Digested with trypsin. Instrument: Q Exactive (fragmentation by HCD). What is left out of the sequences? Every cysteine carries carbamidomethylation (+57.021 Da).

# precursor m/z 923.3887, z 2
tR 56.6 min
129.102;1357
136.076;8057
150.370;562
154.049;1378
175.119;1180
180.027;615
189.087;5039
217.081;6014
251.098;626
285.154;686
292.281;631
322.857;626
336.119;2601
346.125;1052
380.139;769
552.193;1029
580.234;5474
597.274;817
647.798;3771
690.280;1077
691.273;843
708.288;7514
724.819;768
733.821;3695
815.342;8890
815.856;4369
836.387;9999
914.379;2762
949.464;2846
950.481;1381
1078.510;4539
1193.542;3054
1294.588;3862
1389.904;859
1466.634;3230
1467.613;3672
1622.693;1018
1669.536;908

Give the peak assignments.
| m/z | ion |
|---|---|
| 136.08 | Y immonium |
| 175.12 | y1 |
| 189.09 | a2 |
| 217.08 | b2 |
| 336.12 | internal YGD |
| 346.13 | internal TDE |
| 380.14 | b3 |
| 552.19 | b5 |
| 580.23 | y4 |
| 597.27 | y9 2+ |
| 647.80 | y10 2+ |
| 691.27 | y5-NH3 |
| 708.29 | y5 |
| 724.82 | y12-H2O 2+ |
| 733.82 | y12 2+ |
| 836.39 | y6 |
| 914.38 | p-H2O 2+ |
| 949.46 | y7 |
| 1078.51 | y8 |
| 1193.54 | y9 |
| 1294.59 | y10 |
| 1466.63 | y12 |

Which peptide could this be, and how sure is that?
{"SEYGDTDEIKQCMNR": "99%"}